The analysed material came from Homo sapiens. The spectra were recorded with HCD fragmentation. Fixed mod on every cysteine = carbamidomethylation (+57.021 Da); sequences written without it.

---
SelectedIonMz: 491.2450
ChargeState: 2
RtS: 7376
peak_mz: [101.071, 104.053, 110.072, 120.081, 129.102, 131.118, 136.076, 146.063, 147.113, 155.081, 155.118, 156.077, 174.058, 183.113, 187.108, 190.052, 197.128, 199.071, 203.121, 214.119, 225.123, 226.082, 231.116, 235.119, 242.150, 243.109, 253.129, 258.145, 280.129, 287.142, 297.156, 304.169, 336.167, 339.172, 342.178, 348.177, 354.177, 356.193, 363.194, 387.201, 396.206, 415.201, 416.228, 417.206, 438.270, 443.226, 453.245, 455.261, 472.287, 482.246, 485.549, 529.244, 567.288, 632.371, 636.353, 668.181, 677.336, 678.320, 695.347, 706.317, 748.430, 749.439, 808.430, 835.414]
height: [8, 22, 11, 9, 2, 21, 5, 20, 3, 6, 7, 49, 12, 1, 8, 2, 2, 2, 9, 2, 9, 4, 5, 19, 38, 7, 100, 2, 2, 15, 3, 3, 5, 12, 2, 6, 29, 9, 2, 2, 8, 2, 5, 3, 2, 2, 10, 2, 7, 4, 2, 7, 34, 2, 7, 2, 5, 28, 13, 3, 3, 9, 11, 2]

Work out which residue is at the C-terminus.
Histidine, i.e. H.

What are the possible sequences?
{"[Acetyl]-MLQNVTPH": "99%"}

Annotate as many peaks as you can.
y1 at 156.077, y2 at 253.129, y3 at 354.177, y4 at 453.245, y5 at 567.288, y6 at 695.347, y6(2+) at 348.177, y7 at 808.430, b1 at 174.058, b2 at 287.142, b3 at 415.201, b4 at 529.244, y2-18 at 235.119, y3-18 at 336.167, y6-18 at 677.336, y6-17 at 678.320, y6-18(2+) at 339.172, y7-17(2+) at 396.206, a1 at 146.063, int. NV at 214.119, int. LQ at 242.150, int. QN at 243.109, int. QNV at 342.178, int. LQN at 356.193, int. QNVT at 443.226, int. LQNV at 455.261, imm Q at 101.071, imm M at 104.053, imm H at 110.072

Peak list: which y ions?
y1, y2, y3, y4, y5, y6 and y7.

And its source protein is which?
Bromodomain-containing protein 2 (BRD2, P25440), residues 1 to 8.

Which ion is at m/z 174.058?
Peak m/z 174.058 -> b1: the first residue (M), charge 1+.

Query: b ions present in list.
b1, b2, b3 and b4.